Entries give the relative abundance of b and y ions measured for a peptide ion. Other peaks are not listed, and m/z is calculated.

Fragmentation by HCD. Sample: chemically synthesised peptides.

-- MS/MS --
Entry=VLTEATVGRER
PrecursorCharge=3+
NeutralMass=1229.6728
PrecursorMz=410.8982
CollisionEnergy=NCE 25
#mz,abundance,Annotation
175.1190,1,y1
213.1598,7,b2
394.7223,8,y7++
459.2436,8,y8++
509.7674,100,y9++
566.3094,26,y10++

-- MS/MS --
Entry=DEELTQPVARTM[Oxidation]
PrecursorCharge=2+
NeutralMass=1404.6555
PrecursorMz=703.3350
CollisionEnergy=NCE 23
#mz,abundance,Annotation
166.0532,8,y1
245.0768,12,b2
267.1009,8,y2
374.1194,32,b3
423.2020,8,y3
487.2035,16,b4
494.2391,8,y4
588.2512,20,b5
690.3604,100,y6
716.3098,12,b6
818.4189,24,y7
919.4666,24,y8
1032.5507,4,y9

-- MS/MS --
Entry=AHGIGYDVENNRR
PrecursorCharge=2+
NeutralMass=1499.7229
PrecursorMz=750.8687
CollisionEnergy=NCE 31
#mz,abundance,Annotation
175.1190,65,y1
209.1033,100,b2
266.1248,66,b3
331.2201,5,y2
379.2088,22,b4
394.2121,11,y6++
436.2303,16,b5
559.3059,22,y4
561.7679,7,y9++
599.2936,15,b6
618.3100,5,y10++
646.8207,44,y11++
688.3485,6,y5
714.3206,69,b7
787.4169,90,y6
813.3890,7,b8
942.4316,12,b9
1122.5287,18,y9
1292.6342,22,y11

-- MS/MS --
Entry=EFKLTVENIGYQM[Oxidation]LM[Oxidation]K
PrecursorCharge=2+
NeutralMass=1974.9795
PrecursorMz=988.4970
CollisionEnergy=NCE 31
#mz,abundance,Annotation
277.1183,9,b2
294.1482,52,y2
405.2133,28,b3
407.2323,28,y3
518.2973,100,b4
554.2676,28,y4
619.3450,33,b5
682.3262,13,y5
718.4134,28,b6
845.3896,15,y6
850.4415,11,y14++
902.4110,83,y7
1015.4951,15,y8
1074.5830,13,b9
1129.5381,33,y9
1131.6045,11,b10
1258.5806,52,y10
1294.6677,33,b11
1357.6490,26,y11
1458.6967,39,y12

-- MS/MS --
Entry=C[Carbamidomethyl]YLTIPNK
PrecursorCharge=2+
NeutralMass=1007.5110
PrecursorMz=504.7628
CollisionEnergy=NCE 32
#mz,abundance,Annotation
147.1128,5,y1
261.1557,8,y2
324.1013,22,b2
358.2085,100,y3
437.1853,10,b3
471.2926,10,y4
538.2330,3,b4
572.3402,14,y5
685.4243,26,y6
848.4876,4,y7

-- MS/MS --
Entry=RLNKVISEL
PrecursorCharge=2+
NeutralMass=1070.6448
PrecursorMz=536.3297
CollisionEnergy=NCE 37
#mz,abundance,Annotation
132.1019,31,y1
256.6688,3,b4++
261.1445,8,y2
270.1924,7,b2
306.2030,34,b5++
348.1765,12,y3
362.7451,16,b6++
384.2354,34,b3
406.2610,8,b7++
461.2606,1,y4
470.7823,13,b8++
512.3303,97,b4
611.3987,100,b5
724.4828,59,b6
811.5148,12,b7
940.5574,16,b8

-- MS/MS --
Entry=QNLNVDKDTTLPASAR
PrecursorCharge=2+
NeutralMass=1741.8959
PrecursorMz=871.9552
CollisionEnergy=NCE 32
#mz,abundance,Annotation
175.1190,15,y1
243.1088,33,b2
246.1561,6,y2
333.1881,8,y3
356.1928,16,b3
404.2252,5,y4
470.2358,9,b4
501.2780,100,y5
530.2933,3,y10++
569.3042,5,b5
587.8068,1,y11++
614.3621,16,y6
637.3409,4,y12++
684.3311,2,b6
694.3624,9,y13++
715.4097,17,y7
750.9045,10,y14++
807.9259,8,y15++
816.4574,57,y8
927.4531,2,b8
931.4843,54,y9
1059.5793,40,y10
1174.6062,69,y11
1273.6747,21,y12
1387.7175,24,y13
1500.8016,5,y14

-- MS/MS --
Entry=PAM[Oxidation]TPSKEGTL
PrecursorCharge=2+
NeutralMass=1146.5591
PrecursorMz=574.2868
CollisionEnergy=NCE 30
#mz,abundance,Annotation
132.1019,22,y1
169.0972,47,b2
233.1496,11,y2
316.1326,56,b3
417.1802,42,b4
419.2137,3,y4
429.7049,6,b8++
458.2157,3,b9++
490.2419,8,y9++
508.7395,14,b10++
525.7604,3,y10++
547.3086,8,y5
634.3406,8,y6
729.3600,8,b7
731.3934,100,y7
832.4411,42,y8
858.4026,6,b8
979.4765,31,y9
1016.4717,8,b10
1050.5135,22,y10